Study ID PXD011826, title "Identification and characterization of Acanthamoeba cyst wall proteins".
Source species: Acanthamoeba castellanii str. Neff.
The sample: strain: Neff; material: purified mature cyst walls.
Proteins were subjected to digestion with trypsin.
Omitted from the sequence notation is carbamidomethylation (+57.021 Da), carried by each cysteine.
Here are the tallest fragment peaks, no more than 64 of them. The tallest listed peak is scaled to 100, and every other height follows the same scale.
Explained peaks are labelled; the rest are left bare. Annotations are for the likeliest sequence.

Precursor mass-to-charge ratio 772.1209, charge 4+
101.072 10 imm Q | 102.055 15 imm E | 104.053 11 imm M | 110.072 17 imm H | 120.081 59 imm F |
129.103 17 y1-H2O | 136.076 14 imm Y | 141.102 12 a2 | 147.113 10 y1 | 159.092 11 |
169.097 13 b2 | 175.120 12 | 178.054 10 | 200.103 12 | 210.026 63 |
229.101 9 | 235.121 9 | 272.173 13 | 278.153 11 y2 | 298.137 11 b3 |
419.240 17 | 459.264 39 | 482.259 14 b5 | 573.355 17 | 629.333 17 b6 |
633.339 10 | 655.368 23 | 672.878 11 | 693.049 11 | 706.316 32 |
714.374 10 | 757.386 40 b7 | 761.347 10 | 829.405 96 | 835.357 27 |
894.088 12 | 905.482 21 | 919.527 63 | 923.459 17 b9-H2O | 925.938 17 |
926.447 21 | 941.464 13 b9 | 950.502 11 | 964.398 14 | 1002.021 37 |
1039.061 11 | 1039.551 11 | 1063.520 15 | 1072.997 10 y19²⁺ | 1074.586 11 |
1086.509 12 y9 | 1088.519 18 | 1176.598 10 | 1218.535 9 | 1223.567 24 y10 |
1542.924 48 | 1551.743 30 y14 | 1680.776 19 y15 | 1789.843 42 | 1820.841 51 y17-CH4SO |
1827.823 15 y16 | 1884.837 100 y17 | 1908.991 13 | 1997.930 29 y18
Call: APEALFQPSFLGM[Oxidation]ESAGIHETTYNSIMK [99%]
Monoisotopic mass: 3084.4573 Da
Precursor error: -0.9 ppm
Share of listed intensity explained: 42%
Residues whose order the peaks leave open: A1-P2, A4-L5, P8-S9, S15-I18, E20-I26